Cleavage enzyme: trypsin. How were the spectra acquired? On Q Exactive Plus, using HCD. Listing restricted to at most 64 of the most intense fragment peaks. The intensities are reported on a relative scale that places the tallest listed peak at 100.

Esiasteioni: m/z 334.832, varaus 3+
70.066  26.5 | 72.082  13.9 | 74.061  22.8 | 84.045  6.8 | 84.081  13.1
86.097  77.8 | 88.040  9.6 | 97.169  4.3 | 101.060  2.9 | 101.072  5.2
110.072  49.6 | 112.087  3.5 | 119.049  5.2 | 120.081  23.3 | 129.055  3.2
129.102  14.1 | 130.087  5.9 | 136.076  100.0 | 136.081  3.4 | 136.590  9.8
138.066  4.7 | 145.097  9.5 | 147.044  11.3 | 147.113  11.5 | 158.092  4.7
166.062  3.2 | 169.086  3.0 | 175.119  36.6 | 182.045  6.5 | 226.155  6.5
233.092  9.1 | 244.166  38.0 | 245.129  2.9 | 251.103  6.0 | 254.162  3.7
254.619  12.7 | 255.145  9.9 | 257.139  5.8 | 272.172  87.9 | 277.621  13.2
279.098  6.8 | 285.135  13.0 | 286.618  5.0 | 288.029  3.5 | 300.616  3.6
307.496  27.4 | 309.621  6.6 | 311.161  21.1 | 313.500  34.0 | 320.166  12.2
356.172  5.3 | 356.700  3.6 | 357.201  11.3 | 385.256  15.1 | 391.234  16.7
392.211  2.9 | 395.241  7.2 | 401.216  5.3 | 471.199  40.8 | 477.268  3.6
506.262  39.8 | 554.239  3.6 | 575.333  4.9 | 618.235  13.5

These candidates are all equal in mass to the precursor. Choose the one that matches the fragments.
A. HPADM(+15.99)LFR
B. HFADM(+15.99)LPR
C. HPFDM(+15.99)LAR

Selected: B, HFADM(+15.99)LPR. The number of matched b and y ions is 1 for A, 9 for B and 2 for C.

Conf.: confident, 99%
Ion assignments:
70.066 imm(P)
86.097 imm(L/I)
88.040 imm(D)
110.072 imm(H)
112.087 imm(R-NH3)
120.081 imm(F)
136.590 y2(2+)
158.092 y1-NH3
175.119 y1
254.162 y2-H2O
255.145 y2-NH3
257.139 a2
272.172 y2
285.135 b2
300.616 b5-H2O(2+)
309.621 b5(2+)
313.500 parent-CH4SO(3+)
356.172 b3
385.256 y3
471.199 b4
554.239 b5-CH4SO
618.235 b5